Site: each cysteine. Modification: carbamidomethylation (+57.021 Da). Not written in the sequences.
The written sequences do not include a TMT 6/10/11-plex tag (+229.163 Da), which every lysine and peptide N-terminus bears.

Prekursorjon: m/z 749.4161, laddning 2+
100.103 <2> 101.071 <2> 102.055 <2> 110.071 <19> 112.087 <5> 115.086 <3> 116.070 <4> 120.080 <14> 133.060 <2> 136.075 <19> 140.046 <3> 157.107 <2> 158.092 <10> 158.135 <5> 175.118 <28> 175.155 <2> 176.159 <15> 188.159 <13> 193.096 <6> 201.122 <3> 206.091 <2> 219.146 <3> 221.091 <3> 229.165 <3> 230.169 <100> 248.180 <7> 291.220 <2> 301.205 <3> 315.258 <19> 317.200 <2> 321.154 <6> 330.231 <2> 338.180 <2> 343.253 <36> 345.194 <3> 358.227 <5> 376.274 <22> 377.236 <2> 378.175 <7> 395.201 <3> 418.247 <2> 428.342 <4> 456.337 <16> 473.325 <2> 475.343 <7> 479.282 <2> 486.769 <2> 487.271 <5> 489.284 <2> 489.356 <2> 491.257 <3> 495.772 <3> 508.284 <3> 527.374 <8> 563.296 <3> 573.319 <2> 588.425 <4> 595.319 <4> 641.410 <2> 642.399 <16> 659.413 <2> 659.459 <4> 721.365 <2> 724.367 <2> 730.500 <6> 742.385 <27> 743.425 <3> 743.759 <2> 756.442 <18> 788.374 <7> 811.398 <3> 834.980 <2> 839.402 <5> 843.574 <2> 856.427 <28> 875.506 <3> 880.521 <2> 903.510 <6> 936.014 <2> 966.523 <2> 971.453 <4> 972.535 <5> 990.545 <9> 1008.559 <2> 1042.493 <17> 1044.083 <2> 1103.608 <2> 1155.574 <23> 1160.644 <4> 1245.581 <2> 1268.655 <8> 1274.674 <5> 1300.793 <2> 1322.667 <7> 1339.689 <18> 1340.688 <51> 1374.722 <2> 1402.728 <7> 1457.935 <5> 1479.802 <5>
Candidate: LIAN[Deamidated]NFSLGYR
Confidence: almost certain, 99%
Formula: C66[13C]4H109N16[15N]O19
Explained intensity: 59%
Bonds covered: 10 of 10
Source protein: Voltage-dependent anion-selective channel protein 2 (NEMVEDRAFT_v1g194326, A7SWS9)
Species: Nematostella vectensis
Annotation: y1+ +R (175.118), y2+ +Y (338.180), y3+ +G (395.201), y4+ +L (508.284), y5+ +S (595.319), y6+ +F (742.385), y7+ +N (856.427), y8+ +N[Deamidated] (971.453), y9+ +A (1042.493), y10+ +I (1155.574), b1+ +L (343.253), b2+ +I (456.337), b3+ +A (527.374), b4+ +N[Deamidated] (642.399), b5+ +N (756.442), b6+ +F (903.510), b7+ +S (990.545), b9+ +LG (1160.644), y1-H2O+ (157.107), y1-NH3+ (158.092), y2-NH3+ (321.154), y3-NH3+ (378.175), y4-NH3+ (491.257), y6-H2O+ (724.367), y7-NH3+ (839.402), b7-H2O+ (972.535), a1+ (315.258), a2+ (428.342), GY-CO internal (193.096), SL internal (201.122), GY internal (221.091), Imm-R-NH3 (112.087), Imm-F (120.080), Imm-Y (136.075), whole tag (230.169)

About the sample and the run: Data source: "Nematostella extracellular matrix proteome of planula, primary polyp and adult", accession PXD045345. Organism(s): Nematostella vectensis. Recorded for this sample: material: decellularized mesoglea (extracellular matrix). Peptides were produced with trypsin as the protease. The instrument used was Q Exactive.